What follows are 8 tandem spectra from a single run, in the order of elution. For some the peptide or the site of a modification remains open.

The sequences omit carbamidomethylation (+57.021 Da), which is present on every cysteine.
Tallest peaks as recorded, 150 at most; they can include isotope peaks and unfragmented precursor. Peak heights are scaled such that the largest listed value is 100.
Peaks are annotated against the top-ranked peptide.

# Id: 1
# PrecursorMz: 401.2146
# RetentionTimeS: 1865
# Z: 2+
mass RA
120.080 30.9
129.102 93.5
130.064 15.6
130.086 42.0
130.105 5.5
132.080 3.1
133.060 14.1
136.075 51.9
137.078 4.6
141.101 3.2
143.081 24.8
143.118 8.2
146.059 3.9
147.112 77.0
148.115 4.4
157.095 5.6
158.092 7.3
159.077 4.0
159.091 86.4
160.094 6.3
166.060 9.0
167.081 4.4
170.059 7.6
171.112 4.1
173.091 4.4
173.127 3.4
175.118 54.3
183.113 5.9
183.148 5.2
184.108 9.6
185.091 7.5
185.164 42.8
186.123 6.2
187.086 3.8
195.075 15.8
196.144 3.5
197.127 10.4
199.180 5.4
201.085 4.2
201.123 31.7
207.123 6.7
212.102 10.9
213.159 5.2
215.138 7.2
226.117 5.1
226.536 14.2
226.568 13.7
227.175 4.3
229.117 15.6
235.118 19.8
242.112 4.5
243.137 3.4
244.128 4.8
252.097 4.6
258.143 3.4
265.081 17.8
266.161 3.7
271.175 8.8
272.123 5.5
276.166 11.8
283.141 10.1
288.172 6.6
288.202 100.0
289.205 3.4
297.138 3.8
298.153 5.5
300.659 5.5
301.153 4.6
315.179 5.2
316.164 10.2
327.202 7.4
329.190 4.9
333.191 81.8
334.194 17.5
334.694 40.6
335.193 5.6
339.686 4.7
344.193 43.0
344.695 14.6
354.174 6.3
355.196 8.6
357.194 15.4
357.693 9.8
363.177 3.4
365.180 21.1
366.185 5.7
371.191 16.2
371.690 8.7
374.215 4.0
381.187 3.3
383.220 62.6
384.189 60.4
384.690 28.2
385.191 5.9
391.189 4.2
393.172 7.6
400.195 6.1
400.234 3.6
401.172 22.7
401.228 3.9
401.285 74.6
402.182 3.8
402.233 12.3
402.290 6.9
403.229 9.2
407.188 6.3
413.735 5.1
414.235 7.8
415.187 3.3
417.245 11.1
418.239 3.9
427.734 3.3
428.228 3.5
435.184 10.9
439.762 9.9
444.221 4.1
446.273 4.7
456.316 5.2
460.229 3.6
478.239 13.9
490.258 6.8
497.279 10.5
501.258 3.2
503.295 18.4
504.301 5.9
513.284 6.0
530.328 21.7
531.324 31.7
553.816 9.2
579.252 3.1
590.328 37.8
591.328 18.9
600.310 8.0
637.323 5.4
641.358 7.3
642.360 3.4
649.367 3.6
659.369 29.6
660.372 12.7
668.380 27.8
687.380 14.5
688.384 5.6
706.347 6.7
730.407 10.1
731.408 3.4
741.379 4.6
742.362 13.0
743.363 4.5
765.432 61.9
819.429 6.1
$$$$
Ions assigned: 129.102 = y1-H2O, 130.086 = y1-NH3, 130.105 = y1-H2O M+1, 147.112 = y1, 148.115 = y1 M+1, 159.091 = immonium W, 160.094 = immonium W M+1, 184.108 = a2, 195.075 = b2-NH3, 212.102 = b2, 242.112 = int(PSG), 258.143 = int(SGI), 315.179 = y2-H2O, 316.164 = y2-NH3, 333.191 = y2, 334.194 = y2 M+1, 344.193 = y6++, 344.695 = y6++ M+1, 355.196 = int(PSGI), 444.221 = int(SGIW), 446.273 = y3, 503.295 = y4, 504.301 = y4 M+1, 590.328 = y5, 591.328 = y5 M+1, 687.380 = y6, 688.384 = y6 M+1
Candidate peptides:
#1 NPSGIWK | 95%
Molecular formula: C37H56N10O10
Explained intensity: 30%
Organism: Fervidobacterium pennivorans
Precursor neutral mass: 800.415 Da
Probable second peptide in the scan: AAELEIR [z=2] - 143.081 = b2, 175.118 = y1, 272.123 = b3, 288.202 = y2, 417.245 = y3, 530.328 = y4, 659.369 = y5, 730.407 = y6

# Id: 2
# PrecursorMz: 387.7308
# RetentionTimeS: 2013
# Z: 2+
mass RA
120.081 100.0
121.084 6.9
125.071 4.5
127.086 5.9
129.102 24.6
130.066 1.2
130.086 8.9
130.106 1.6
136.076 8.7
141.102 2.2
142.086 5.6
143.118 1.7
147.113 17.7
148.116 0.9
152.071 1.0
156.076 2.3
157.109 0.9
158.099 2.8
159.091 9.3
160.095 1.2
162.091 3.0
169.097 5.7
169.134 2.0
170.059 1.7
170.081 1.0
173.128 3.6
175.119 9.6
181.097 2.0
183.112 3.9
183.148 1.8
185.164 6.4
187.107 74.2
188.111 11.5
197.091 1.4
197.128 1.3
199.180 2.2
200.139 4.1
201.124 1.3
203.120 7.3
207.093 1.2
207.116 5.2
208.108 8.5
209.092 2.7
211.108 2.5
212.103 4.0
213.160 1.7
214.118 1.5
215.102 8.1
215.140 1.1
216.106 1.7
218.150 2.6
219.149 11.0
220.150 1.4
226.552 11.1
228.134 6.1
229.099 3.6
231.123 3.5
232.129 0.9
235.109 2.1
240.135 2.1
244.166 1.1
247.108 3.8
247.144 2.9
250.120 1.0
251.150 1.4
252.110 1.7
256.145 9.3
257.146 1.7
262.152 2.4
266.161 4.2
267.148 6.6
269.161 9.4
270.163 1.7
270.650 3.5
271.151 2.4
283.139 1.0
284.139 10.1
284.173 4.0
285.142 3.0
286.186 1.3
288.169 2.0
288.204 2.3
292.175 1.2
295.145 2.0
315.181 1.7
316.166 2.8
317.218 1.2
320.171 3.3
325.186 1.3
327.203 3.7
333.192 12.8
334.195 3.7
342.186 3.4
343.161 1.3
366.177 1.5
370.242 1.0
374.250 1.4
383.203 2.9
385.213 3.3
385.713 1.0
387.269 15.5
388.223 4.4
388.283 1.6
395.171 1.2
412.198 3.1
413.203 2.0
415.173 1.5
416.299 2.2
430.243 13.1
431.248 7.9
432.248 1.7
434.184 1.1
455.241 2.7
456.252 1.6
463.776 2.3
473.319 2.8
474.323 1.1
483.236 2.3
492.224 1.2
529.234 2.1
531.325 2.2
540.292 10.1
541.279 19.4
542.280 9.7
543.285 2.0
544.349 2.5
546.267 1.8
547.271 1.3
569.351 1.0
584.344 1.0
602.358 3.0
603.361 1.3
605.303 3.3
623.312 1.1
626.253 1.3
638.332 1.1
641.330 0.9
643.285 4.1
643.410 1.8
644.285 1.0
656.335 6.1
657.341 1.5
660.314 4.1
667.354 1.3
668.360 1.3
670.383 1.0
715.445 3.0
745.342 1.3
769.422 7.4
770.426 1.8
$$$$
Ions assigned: 129.102 = y1-H2O, 130.086 = y1-NH3, 130.106 = y1-H2O M+1, 147.113 = y1, 148.116 = y1 M+1, 200.139 = y2-H2O, 201.124 = y2-NH3, 203.120 = a2, 218.150 = y2, 317.218 = y3, 540.292 = b5-NH3, 544.349 = y5, 643.410 = y6
Candidate peptides:
#1 MVNLVAK | 55%
Precursor neutral mass: 773.447 Da

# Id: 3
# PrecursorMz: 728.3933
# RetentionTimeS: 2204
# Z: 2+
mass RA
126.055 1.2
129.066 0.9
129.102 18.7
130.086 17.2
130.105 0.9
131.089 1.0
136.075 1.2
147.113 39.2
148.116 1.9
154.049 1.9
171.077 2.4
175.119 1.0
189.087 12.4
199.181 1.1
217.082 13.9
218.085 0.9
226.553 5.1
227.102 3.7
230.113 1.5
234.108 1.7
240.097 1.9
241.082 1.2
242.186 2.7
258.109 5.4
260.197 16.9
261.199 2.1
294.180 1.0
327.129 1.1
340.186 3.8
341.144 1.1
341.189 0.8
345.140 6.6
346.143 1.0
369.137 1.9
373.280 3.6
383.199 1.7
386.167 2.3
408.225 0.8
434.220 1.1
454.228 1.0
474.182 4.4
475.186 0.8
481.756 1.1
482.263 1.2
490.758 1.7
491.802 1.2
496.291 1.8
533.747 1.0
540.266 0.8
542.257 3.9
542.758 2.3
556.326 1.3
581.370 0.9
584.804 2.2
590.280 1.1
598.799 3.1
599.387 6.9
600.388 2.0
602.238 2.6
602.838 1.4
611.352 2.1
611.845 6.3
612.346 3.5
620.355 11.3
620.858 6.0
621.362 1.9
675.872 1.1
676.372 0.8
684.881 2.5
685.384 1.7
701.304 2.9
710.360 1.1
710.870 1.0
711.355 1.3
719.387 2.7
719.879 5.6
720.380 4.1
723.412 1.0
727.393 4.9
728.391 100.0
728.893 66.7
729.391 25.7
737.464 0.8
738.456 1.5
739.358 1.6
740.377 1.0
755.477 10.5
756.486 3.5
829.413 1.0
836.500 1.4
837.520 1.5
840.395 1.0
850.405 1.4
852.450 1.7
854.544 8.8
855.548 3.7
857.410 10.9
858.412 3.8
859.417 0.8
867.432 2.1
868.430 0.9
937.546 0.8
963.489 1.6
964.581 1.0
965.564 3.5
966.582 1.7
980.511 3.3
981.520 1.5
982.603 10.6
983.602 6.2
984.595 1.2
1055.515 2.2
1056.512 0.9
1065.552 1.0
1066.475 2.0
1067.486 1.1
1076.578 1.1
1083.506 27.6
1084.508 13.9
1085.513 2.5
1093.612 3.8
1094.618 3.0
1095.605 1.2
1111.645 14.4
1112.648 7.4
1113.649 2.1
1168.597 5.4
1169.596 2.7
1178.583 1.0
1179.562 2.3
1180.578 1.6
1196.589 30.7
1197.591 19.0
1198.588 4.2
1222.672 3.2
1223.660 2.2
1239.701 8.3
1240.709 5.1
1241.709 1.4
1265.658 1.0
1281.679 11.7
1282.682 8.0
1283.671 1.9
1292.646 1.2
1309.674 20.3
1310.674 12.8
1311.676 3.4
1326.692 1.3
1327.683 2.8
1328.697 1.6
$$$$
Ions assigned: -
Candidate peptides: no confident match
Precursor neutral mass: 1454.772 Da

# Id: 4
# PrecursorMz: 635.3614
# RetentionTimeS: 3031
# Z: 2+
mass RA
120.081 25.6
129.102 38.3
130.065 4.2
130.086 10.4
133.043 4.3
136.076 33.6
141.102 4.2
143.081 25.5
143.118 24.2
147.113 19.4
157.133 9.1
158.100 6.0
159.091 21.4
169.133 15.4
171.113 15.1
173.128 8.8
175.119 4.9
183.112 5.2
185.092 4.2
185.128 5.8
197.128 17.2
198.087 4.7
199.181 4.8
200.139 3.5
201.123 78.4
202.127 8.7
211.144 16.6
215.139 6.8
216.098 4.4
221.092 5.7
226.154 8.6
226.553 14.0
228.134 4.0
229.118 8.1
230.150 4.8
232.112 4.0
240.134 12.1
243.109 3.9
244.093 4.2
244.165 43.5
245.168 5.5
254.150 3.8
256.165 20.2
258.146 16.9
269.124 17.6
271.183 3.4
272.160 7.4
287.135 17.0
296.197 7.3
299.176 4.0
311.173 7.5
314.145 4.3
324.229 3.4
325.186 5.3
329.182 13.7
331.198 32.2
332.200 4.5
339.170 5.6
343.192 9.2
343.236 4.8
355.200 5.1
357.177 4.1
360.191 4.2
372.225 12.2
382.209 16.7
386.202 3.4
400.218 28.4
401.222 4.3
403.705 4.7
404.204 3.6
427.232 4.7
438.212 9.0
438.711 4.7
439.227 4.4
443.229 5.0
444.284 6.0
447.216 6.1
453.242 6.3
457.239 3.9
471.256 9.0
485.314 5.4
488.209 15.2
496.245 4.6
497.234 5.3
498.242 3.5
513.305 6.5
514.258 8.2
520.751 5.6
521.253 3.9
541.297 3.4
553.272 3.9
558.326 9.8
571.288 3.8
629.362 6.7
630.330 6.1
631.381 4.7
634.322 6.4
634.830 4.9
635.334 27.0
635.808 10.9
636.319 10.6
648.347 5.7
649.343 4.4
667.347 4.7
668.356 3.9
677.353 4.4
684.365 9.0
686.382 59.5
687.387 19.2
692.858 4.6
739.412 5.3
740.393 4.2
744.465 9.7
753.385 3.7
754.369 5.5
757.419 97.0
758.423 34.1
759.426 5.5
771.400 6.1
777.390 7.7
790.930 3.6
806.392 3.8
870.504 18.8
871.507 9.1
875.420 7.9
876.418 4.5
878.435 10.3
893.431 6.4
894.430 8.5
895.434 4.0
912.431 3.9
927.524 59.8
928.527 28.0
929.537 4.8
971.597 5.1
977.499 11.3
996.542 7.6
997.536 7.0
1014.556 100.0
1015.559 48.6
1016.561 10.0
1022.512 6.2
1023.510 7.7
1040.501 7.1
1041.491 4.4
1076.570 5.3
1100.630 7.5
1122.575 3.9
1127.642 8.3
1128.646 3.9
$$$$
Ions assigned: -
Candidate peptides: unassigned
Precursor neutral mass: 1268.708 Da

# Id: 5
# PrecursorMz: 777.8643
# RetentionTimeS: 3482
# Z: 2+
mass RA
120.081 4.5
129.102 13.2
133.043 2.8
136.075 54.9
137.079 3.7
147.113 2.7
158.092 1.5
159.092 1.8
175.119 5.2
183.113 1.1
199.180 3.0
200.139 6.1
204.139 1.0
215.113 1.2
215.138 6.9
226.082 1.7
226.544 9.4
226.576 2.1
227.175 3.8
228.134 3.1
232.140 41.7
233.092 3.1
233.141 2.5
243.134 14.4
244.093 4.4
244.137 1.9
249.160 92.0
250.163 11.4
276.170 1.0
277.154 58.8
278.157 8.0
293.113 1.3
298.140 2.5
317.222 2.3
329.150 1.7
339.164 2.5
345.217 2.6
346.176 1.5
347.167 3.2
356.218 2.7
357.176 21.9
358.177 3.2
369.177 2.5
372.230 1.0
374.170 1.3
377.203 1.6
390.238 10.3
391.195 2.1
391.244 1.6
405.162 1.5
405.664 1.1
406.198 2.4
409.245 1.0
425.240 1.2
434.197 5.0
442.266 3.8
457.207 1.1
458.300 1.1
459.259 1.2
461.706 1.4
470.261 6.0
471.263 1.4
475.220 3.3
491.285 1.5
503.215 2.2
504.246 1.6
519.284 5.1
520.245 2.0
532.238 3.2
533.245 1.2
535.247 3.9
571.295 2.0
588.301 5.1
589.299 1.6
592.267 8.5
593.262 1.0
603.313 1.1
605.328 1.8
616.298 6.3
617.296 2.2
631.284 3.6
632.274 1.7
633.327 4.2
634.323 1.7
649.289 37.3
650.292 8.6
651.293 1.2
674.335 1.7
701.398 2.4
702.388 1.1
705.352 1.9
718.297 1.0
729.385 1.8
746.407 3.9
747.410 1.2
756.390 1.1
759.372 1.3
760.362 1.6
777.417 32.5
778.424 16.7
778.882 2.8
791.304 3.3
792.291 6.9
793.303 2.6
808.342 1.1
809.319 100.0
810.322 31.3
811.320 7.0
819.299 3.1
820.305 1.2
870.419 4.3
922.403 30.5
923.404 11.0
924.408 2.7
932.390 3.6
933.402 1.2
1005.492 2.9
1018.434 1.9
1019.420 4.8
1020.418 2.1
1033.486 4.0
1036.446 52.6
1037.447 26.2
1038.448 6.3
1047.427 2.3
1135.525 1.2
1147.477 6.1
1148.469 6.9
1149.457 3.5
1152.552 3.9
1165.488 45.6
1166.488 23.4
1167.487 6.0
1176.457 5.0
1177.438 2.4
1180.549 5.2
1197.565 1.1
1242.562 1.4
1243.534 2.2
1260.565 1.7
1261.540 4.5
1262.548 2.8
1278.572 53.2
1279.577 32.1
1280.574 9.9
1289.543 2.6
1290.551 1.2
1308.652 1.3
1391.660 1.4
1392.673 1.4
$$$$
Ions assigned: -
Candidate peptides: unidentified
Precursor neutral mass: 1553.714 Da

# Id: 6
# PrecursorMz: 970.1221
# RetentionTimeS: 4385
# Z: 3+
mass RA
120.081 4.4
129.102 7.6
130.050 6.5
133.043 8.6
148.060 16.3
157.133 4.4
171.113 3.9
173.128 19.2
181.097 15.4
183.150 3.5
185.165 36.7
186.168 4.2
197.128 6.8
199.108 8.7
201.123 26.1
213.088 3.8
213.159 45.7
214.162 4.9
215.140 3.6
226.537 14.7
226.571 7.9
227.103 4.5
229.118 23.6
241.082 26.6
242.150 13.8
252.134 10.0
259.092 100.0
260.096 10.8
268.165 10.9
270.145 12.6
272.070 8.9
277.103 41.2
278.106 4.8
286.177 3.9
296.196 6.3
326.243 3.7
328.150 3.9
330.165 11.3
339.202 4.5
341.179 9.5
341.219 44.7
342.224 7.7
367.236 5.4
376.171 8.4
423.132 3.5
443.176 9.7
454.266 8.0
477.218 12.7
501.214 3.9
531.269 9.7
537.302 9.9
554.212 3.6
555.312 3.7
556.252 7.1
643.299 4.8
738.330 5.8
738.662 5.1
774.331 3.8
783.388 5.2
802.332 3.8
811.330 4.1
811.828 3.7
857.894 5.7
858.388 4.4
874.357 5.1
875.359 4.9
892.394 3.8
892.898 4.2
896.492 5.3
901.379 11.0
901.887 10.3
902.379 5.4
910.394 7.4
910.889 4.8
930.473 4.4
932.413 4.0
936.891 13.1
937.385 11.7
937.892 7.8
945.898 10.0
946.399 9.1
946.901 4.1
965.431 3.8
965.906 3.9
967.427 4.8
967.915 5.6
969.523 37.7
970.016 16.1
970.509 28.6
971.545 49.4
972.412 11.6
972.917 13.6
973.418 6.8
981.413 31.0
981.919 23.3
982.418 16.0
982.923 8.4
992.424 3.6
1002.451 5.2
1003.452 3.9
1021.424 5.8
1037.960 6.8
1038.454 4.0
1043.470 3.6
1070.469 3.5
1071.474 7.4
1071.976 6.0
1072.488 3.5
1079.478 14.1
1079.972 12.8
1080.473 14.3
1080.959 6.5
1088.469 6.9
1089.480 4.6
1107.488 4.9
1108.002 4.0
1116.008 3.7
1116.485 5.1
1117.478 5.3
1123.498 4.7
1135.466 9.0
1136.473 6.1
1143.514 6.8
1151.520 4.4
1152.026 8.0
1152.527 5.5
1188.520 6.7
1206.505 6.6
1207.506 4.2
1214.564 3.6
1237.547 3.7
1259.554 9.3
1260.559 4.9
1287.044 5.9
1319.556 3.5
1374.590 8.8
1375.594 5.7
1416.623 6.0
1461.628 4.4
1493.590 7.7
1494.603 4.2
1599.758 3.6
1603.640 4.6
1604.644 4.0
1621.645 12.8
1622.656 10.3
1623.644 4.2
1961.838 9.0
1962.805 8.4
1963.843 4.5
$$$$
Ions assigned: -
Candidate peptides: no peptide assigned
Precursor neutral mass: 2907.344 Da

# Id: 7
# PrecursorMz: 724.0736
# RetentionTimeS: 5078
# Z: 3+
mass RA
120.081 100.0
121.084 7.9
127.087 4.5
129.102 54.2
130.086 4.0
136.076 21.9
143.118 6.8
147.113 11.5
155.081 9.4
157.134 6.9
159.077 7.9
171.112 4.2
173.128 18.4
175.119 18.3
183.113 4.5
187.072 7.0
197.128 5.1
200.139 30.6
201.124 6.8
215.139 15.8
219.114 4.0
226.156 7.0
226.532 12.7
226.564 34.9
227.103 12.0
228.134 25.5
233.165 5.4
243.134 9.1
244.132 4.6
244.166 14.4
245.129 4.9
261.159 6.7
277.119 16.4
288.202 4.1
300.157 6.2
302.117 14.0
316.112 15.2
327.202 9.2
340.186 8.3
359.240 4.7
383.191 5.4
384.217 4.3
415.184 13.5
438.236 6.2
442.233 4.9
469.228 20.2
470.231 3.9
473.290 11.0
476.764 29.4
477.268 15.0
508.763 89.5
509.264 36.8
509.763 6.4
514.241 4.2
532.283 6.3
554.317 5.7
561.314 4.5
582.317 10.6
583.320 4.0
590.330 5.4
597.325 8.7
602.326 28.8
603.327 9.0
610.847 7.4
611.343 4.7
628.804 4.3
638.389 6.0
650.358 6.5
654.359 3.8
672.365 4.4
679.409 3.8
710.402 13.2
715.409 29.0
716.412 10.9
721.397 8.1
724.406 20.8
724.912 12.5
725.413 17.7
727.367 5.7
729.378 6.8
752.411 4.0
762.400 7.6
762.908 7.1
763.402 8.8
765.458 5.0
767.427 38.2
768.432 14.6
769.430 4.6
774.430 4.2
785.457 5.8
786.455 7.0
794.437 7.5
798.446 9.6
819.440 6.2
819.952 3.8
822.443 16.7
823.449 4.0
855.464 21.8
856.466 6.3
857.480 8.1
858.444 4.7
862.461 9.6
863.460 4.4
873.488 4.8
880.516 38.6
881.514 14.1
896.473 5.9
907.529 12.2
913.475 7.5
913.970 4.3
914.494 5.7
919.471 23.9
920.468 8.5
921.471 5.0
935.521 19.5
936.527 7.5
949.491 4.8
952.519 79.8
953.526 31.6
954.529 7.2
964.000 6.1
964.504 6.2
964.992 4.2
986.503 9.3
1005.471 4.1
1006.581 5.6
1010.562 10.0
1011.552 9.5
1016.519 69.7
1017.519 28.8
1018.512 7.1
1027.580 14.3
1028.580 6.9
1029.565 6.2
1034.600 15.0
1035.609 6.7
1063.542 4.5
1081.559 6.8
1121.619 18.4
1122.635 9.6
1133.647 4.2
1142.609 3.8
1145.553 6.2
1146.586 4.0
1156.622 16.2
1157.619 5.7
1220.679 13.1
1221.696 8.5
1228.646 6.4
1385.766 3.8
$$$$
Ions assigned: 120.081 = immonium F, 121.084 = immonium F M+1, 129.102 = y1-H2O, 130.086 = y1-NH3, 136.076 = immonium Y, 147.113 = y1, 226.156 = b2, 244.166 = y2, 654.359 = b6-H2O, 672.365 = b6, 763.402 = b13-NH3++, 765.458 = y7, 785.457 = b7, 1011.552 = b9-H2O, 1029.565 = b9, 1385.766 = y12
Candidate peptides:
#1 KPFLDAIPFYNVHASLLPK | 35%
Precursor neutral mass: 2169.199 Da
Probable second peptide in the scan: GIKPEIEIFEPGM(+15.99)IENALR [z=3] - 171.112 = b2, 175.119 = y1, 288.202 = y2, 359.240 = y3, 602.326 = y5, 638.389 = b6, 715.409 = y6, 767.427 = b7, 880.516 = b8, 919.471 = y8, 1016.519 = y9, 1027.580 = b9, 1145.553 = y10, 1156.622 = b10

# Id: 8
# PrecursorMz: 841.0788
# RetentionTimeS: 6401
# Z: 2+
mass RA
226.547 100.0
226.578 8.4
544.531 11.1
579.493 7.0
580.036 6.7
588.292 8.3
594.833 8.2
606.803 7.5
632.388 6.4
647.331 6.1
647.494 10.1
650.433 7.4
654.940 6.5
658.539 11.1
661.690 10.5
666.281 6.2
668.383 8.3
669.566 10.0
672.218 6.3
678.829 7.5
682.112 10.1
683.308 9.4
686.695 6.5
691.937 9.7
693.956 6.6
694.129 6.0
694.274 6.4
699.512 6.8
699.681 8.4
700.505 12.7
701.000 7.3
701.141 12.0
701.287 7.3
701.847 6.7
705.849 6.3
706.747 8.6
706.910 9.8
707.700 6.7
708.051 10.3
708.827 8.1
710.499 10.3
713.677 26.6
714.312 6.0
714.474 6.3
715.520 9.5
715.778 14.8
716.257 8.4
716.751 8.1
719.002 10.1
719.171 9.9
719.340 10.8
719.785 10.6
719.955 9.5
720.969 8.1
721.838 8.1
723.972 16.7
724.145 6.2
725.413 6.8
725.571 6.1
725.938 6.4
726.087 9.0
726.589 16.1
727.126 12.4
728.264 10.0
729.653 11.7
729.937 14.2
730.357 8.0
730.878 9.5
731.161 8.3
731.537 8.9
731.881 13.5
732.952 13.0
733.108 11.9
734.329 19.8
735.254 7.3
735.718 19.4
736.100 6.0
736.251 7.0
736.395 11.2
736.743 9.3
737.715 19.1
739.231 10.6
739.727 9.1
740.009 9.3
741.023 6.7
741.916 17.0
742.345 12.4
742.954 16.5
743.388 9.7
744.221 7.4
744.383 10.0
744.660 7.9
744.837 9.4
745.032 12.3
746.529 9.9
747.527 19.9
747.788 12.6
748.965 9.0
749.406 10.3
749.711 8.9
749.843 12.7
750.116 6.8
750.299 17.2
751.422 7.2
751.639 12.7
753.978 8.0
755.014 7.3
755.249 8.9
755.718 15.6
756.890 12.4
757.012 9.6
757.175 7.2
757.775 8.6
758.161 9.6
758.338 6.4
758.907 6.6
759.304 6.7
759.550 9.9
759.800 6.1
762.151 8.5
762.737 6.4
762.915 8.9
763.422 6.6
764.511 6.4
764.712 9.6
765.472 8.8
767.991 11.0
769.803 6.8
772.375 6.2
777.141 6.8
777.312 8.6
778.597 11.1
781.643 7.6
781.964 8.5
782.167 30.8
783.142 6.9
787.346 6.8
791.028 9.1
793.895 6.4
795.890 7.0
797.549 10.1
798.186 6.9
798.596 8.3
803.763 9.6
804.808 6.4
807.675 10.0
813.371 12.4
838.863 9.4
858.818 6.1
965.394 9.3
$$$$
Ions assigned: -
Candidate peptides: none found
Precursor neutral mass: 1680.143 Da

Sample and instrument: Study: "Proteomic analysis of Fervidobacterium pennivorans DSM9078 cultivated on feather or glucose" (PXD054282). Species: Fervidobacterium pennivorans DSM 9078. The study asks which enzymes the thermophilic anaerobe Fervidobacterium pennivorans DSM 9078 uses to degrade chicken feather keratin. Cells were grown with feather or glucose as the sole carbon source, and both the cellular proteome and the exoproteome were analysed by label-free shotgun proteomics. Sample conditions: strain: DSM 9078; genome: CP003260. The protease used was trypsin. Which instrument? Orbitrap Exploris 480.